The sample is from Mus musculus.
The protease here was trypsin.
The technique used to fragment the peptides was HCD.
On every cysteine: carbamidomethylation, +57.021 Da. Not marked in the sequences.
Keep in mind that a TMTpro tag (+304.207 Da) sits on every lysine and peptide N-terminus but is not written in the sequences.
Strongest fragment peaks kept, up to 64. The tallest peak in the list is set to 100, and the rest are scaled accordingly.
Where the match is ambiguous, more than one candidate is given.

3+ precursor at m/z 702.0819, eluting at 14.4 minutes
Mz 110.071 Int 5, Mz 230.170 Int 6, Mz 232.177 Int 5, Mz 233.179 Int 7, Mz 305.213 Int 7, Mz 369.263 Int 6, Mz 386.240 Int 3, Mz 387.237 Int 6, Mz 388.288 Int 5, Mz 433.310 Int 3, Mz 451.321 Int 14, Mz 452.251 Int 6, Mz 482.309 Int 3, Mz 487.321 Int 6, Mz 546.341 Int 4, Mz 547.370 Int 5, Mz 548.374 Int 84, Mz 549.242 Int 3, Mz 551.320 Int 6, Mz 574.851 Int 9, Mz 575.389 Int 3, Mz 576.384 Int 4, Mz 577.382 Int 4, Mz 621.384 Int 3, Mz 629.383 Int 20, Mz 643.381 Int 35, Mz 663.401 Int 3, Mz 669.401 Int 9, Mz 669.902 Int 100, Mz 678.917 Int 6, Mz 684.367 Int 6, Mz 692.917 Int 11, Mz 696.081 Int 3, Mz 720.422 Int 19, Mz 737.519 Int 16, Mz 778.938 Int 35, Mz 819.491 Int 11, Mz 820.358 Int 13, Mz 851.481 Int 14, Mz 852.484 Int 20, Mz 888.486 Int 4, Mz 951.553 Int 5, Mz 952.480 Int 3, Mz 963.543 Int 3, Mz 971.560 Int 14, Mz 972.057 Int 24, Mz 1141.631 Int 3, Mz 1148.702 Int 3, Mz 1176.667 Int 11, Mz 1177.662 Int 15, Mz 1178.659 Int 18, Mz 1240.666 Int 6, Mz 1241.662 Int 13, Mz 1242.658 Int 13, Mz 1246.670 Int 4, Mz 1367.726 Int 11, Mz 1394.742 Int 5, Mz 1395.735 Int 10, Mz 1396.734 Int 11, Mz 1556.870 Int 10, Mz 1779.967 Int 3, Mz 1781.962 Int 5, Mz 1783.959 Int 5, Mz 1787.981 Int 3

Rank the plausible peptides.
  KPEGAGHVGDPK, 0.99

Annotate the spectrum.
{"110.07": "imm. H", "305.21": "tag ion", "369.26": "b1²⁺", "433.31": "y1-H2O", "451.32": "y1", "482.31": "b3²⁺", "546.34": "b5²⁺", "548.37": "y2", "549.24": "int(PEGAGH)", "574.85": "b6²⁺", "643.38": "b7²⁺", "663.40": "y3", "684.37": "y11²⁺", "692.92": "b8²⁺", "696.08": "p-H2O³⁺", "720.42": "y4", "737.52": "b1", "778.94": "b10²⁺", "819.49": "y5", "1141.63": "y9", "1148.70": "b6", "1367.73": "y11", "1556.87": "b10"}

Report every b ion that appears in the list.
b1, b3, b5, b6, b7, b8 and b10.